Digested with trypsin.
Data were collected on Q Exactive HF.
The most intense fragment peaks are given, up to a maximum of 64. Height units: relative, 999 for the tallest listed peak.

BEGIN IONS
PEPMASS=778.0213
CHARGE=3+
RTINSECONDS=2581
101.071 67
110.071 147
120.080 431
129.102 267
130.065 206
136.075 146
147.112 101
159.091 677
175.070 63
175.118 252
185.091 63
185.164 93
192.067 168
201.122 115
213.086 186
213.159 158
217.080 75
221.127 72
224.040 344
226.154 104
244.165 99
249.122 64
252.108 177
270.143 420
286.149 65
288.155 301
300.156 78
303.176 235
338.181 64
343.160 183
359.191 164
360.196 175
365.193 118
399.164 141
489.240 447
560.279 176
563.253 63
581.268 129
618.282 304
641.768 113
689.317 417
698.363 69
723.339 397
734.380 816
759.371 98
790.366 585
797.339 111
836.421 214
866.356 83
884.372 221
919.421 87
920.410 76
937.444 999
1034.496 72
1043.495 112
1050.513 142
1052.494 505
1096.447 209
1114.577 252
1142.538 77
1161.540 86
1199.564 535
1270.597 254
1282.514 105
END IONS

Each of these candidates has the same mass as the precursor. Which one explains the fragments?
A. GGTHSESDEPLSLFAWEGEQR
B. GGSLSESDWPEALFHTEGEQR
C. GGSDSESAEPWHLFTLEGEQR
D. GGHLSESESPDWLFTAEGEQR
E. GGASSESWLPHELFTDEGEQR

Selected: D, GGHLSESESPDWLFTAEGEQR.

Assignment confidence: almost certain
Peak annotations: [(159.091, "immonium W"), (790.366, "y7"), (489.240, "y4"), (120.080, "immonium F"), (689.317, "y6"), (618.282, "y5"), (175.118, "y1"), (303.176, "y2"), (884.372, "b9"), (1096.447, "b11"), (213.086, "int. PD"), (252.108, "b3"), (110.071, "immonium H"), (1050.513, "y9"), (399.164, "int. PDW"), (581.268, "b6"), (365.193, "b4"), (201.122, "int. LS"), (641.768, "b12(2+)"), (797.339, "b8"), (919.421, "y8-H2O"), (866.356, "b9-H2O"), (920.410, "y8-NH3"), (217.080, "int. SE"), (221.127, "int. FT-CO"), (101.071, "immonium Q"), (286.149, "y2-NH3"), (249.122, "int. FT"), (338.181, "int. HLS"), (185.091, "int. SP"), (563.253, "b6-H2O")]